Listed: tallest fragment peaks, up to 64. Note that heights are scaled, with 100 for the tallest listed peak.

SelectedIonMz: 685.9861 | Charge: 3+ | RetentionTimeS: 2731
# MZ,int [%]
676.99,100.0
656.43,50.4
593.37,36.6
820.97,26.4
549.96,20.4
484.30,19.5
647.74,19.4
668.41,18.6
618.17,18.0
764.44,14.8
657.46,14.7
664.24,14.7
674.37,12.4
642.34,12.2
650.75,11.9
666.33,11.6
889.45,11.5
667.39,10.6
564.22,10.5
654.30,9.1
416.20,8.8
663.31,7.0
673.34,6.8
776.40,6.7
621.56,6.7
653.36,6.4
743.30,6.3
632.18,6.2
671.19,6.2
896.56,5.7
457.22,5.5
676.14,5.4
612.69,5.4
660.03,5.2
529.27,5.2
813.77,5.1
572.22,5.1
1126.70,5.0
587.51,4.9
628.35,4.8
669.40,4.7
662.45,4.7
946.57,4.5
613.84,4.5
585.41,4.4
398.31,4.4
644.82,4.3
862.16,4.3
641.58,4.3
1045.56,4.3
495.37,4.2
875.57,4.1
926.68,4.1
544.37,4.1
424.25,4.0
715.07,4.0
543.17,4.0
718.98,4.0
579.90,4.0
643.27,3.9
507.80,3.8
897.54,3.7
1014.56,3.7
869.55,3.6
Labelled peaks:
m/z 776.40: y7
m/z 507.80: y9²⁺
m/z 564.22: y10²⁺
m/z 764.44: y14²⁺
m/z 820.97: y15²⁺
m/z 889.45: y16²⁺
m/z 593.37: y16³⁺
m/z 647.74: y17³⁺
m/z 416.20: b3
m/z 529.27: b4
m/z 628.35: b5
m/z 743.30: b6
m/z 718.98: b12²⁺
m/z 618.17: b16³⁺
m/z 656.43: b17³⁺
Rank 1: DYHLVDSVITHRGDNEDA
ID confidence: 0.99
Close rivals: none
PTMs: none | Bonds covered: 12 of 17 | From protein: ATP-dependent Clp protease proteolytic subunit (clpP, A0A1E7YVN8) | Precursor neutral mass: 2054.936 Da

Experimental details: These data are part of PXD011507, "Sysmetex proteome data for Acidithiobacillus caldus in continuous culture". Sampled organism(s): Acidithiobacillus caldus. Reference proteome of the acidophilic sulfur-oxidising bacterium Acidithiobacillus caldus grown axenically in continuous culture, part of a biomining project studying planktonic and biofilm cells of single and mixed acidophile cultures on chalcopyrite. The enzyme used for digestion was trypsin. Instrument and fragmentation method: LTQ Orbitrap Elite, CID. Expect fragment mass errors of up to 0.5 m/z.